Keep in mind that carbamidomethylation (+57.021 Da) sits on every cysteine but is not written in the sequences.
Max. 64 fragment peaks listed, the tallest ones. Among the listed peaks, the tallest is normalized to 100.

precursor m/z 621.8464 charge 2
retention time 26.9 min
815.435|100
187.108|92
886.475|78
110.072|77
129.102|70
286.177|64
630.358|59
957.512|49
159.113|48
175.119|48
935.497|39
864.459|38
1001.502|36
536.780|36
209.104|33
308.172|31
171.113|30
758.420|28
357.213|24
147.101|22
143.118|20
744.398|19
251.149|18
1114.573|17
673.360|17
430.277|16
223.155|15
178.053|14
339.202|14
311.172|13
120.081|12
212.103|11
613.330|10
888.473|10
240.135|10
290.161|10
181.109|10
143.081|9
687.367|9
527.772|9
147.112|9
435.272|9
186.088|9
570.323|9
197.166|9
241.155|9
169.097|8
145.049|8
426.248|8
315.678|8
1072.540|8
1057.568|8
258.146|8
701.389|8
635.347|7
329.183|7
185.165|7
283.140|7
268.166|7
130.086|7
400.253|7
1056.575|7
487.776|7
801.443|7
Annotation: y1 (175.119), y4 (430.277), y7 (673.360), y8 (744.398), y9 (815.435), y10 (886.475), y11 (1001.502), y12 (1114.573), b3 (357.213), b6 (570.323), b3-H2O (339.202), prec-NH3++ (613.330)
Likeliest peptide: KLDAAAAGDAIAR
Confidence in the match: 0.99
Modifications: none; Calculated monoisotopic mass: 1241.6728 Da; Matched intensity: 27%; Bond coverage: 8 of 12; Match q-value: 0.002; Protein match: Uncharacterized protein (CHLRE_13g567363v5, A0A2K3CZD8); Neutral mass: 1241.678 Da
Apparently also in the isolation window: SVVAAGGAPSATVR (2+, m/z 621.84): b2 (187.108), b3 (286.177), y6 (630.358), y7 (701.389), y11 (957.512), y12 (1056.575)

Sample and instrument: The sample derives from Chlamydomonas reinhardtii. The sample: strain: 21gr (CC-1690, mt+); genotype: wild type; material: cilia. The proteins had been digested by trypsin. Instrument used: Q Exactive HF. Fragmentation used: HCD.